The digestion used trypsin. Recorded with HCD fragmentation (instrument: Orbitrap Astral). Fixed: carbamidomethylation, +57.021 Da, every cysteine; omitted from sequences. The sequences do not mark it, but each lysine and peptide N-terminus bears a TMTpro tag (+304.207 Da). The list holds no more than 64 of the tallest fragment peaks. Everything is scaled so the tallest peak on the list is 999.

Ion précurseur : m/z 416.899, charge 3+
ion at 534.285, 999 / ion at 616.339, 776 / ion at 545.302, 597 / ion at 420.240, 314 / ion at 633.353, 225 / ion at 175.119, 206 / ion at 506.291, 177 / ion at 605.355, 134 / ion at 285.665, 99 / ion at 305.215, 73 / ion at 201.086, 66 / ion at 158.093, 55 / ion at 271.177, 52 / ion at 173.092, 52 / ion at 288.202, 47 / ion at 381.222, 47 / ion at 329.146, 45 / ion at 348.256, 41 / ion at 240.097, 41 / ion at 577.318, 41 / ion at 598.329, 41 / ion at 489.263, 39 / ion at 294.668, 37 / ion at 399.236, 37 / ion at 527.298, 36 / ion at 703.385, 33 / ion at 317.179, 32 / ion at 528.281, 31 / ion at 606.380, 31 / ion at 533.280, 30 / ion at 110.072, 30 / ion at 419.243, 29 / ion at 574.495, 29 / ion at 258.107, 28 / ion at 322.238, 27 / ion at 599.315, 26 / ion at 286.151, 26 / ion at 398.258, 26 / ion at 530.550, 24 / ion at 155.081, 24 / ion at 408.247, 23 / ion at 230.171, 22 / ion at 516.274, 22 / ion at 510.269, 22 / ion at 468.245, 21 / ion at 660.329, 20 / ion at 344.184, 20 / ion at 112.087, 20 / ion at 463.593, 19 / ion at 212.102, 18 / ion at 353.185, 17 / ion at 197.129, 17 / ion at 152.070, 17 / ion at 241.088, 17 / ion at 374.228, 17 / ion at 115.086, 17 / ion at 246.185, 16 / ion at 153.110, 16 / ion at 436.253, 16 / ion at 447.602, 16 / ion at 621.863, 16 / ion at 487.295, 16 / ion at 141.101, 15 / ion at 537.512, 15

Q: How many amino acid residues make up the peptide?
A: Residue count: 8.

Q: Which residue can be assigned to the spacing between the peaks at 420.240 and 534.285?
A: The spacing comes out at 114.045. That corresponds to asparagine (N), residue mass 114.043.

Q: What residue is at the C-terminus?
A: R (arginine).

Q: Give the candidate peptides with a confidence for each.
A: DNVAEQLR
How sure: 0.98

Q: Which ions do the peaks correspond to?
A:
- 112.09: imm R-NH3
- 158.09: y1-NH3
- 173.09: int. AE-CO
- 175.12: y1
- 201.09: int. AE
- 240.10: int. EQ-H2O
- 258.11: int. EQ
- 271.18: y2-NH3
- 288.20: y2
- 305.22: cleaved tag
- 329.15: int. AEQ
- 399.24: y3-NH3
- 420.24: b1
- 506.29: a2
- 516.27: b2-H2O
- 527.30: y4-H2O
- 528.28: y4-NH3
- 534.29: b2
- 545.30: y4
- 598.33: y5-H2O
- 599.32: y5-NH3
- 605.36: a3
- 616.34: y5
- 633.35: b3

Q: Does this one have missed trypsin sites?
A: No missed sites.

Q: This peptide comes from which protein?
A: Prostaglandin reductase 2 (PTGR2, Q8N8N7), residues 211 to 218.

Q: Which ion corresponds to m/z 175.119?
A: The ion y1 accounts for m/z 175.119: the last residue (R), charge 1+.

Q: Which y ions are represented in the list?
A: y1, y2, y4 and y5.